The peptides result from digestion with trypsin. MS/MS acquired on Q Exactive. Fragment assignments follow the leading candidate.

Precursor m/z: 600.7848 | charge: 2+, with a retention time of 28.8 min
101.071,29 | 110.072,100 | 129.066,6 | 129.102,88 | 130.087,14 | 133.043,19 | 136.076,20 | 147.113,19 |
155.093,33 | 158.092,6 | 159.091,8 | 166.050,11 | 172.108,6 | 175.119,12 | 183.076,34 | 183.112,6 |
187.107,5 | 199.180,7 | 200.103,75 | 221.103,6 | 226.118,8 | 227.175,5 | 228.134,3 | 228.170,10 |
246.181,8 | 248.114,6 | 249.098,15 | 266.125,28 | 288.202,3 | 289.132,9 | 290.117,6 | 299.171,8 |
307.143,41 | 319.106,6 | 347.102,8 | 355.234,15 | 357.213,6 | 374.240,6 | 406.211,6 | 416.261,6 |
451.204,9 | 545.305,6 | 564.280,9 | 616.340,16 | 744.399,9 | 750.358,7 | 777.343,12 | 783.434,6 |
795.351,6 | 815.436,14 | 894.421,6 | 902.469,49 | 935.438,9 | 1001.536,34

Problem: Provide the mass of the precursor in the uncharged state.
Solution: 1199.555 Da, i.e. (m/z − 1.00728) × 2.

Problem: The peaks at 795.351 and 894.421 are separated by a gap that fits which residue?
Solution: The gap amounts to 99.070; the matching residue is valine (V) at residue mass 99.068.

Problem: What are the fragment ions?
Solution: {"147.113": "y1", "307.143": "y2", "406.211": "y3", "564.280": "y5", "750.358": "y6", "935.438": "y8", "266.125": "b2", "451.204": "b4", "795.351": "b7", "894.421": "b8", "129.102": "y1-H2O", "130.087": "y1-NH3", "289.132": "y2-H2O", "290.117": "y2-NH3", "248.114": "b2-H2O", "249.098": "b2-NH3", "777.343": "b7-H2O", "101.071": "imm Q", "110.072": "imm H", "133.043": "imm C(cam)", "159.091": "imm W"}

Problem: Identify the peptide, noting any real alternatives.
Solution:
  HQGQWGTVC[+57.0215]K 99%
Likely also present: AQVSAQAEQLR/2 at m/z 600.82, with y1 175.119, b2 200.103, y2 288.202, b3 299.171, y3 416.261, y4 545.305, y5 616.340, y6 744.399, y7 815.436, y8 902.469, y9 1001.536